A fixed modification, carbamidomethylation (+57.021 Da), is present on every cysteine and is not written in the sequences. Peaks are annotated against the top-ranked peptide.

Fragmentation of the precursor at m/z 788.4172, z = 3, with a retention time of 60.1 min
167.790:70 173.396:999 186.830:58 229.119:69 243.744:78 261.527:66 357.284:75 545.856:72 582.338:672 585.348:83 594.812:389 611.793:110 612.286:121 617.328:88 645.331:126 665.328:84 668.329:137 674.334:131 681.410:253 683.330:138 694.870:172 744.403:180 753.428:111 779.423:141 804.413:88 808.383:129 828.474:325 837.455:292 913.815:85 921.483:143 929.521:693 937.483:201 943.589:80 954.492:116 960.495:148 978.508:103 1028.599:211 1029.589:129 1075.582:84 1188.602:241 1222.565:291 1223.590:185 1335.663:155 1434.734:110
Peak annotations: 582.338 is y5 | 681.410 is y6 | 828.474 is y7 | 929.521 is y8 | 1028.599 is y9 | 808.383 is b8 | 921.483 is b9 | 978.508 is b10 | 1222.565 is b12 | 611.793 is b12^2 | 1335.663 is b13 | 668.329 is b13^2 | 1434.734 is b14 | 960.495 is b10-H2O | 229.119 is int. ID
Possible peptides:
  LHIDSGNALGDELVTFVPNPVR | 90%
Chemical formula: C105H167N29O33; Calculated mass: 2362.2281 Da; Error: +0.7 ppm; Backbone bonds with an ion: 9 of 21; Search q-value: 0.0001; Source protein: Bacterial membrane flanked domain protein (FEAC_25270, A0A0D8FR65); Protein's organism: Ferrimicrobium acidiphilum; Precursor neutral mass: 2362.230 Da; Residues the ladder does not order: L1-A8, D11-E12, P18-R22

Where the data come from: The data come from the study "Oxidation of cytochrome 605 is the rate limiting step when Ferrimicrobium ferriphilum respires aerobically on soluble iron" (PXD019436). This one is from Ferrimicrobium acidiphilum DSM 19497. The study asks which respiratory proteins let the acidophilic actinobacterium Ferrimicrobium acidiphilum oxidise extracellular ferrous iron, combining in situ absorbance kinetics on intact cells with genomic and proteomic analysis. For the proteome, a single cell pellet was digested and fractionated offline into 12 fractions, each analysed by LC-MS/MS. The sample: run type: fraction series; strain: DSM 19497; material: cells; fraction: basic reverse phase fraction 12. Cleavage enzyme: trypsin. The fragmentation method was HCD, and the measurements were made on Orbitrap Fusion.